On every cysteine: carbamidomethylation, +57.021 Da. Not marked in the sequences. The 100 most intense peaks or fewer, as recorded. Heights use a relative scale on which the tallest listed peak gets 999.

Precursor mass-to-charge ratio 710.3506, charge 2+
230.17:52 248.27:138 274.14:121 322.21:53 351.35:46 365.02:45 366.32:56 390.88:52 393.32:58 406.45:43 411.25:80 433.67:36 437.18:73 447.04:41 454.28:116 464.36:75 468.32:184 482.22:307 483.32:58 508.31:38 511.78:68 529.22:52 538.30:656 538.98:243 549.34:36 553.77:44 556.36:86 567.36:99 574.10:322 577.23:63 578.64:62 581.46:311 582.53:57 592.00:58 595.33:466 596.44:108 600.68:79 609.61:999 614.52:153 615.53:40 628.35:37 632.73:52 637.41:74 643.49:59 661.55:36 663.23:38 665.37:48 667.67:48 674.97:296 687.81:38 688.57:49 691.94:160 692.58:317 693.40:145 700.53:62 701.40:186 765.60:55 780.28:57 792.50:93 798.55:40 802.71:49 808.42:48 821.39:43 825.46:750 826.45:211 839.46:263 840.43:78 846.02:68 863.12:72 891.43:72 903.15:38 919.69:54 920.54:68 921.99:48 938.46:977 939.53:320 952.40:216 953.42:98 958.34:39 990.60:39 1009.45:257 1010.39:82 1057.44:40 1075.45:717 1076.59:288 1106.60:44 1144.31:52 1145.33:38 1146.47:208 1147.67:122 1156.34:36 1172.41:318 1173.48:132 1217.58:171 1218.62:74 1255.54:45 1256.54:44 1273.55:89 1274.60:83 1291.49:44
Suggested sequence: AMAAHLDELGYTK - 99%
Molecular formula: C62H98N16O20S
Calculated mass: 1418.6864 Da
Cleavages seen: 11 of 12
Protein match: NADH-cytochrome b5 reductase (Os01g0814900, Q5N760)
Location: 261-273
Peaks accounted for: y2 248.27, y3 411.25, y4 468.32, y5 581.46, y7 825.46, y8 938.46, y9 1075.45, y9++ 538.30, y10 1146.47, y10++ 574.10, y11 1217.58, y11++ 609.61, y12++ 674.97, b3 274.14, b5 482.22, b6 595.33, b8 839.46, b9 952.40, b10 1009.45, b11 1172.41, b12 1273.55, y2-H2O 230.17, y7-NH3 808.42, y8-H2O 920.54, y9-H2O 1057.44, b6-H2O 577.23, b8-H2O 821.39, b12-H2O 1255.54, a5 454.28, a6 567.36, precursor-H2O++ 701.40, b5 isotope 483.32, y5 isotope 582.53, b6 isotope 596.44, y7 isotope 826.45, b8 isotope 840.43, y8 isotope 939.53, b9 isotope 953.42, b10 isotope 1010.39, y9 isotope 1076.59, b11 isotope 1173.48, y11 isotope 1218.62, b12-H2O isotope 1256.54, b12 isotope 1274.60

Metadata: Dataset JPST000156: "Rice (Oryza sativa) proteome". Taxonomy: Oryza sativa. Recorded for this sample: material: undifferentiated cultured cells; extract: tryptic digest. Digested with trypsin. What were the spectra measured on? LTQ Orbitrap. The fragment scans are low resolution (about ±0.5 m/z).